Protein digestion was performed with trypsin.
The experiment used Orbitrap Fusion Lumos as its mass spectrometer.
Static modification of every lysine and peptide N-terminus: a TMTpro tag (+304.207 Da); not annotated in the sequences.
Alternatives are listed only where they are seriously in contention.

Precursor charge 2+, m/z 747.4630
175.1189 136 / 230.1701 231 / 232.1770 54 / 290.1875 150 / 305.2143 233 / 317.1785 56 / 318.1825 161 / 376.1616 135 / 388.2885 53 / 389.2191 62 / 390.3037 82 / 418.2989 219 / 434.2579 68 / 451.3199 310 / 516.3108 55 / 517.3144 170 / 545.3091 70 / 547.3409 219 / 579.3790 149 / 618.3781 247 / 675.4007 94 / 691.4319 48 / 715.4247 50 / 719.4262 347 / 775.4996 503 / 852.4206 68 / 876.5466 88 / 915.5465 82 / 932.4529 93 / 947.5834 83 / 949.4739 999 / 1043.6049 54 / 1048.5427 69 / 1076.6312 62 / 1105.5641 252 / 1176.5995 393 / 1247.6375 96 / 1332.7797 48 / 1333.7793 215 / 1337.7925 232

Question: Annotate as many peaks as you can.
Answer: 305.21 tag ion, 390.30 a1, 418.30 b1, 451.32 y1, 547.34 b2, 579.38 y2, 618.38 b3, 691.43 a4, 719.43 b4, 775.50 y4, 876.55 y5, 915.55 b6, 947.58 y6, 1043.60 b7, 1076.63 y7

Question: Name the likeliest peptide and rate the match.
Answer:
* LEATPVQK (very high)

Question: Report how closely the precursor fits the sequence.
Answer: Calculated m/z: 747.4628; error: +0.3 ppm.

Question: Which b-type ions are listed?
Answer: b1, b2, b3, b4, b6 and b7.

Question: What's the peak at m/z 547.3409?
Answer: m/z 547.3409 = b2; the first 2 residues (LE), charge 1+.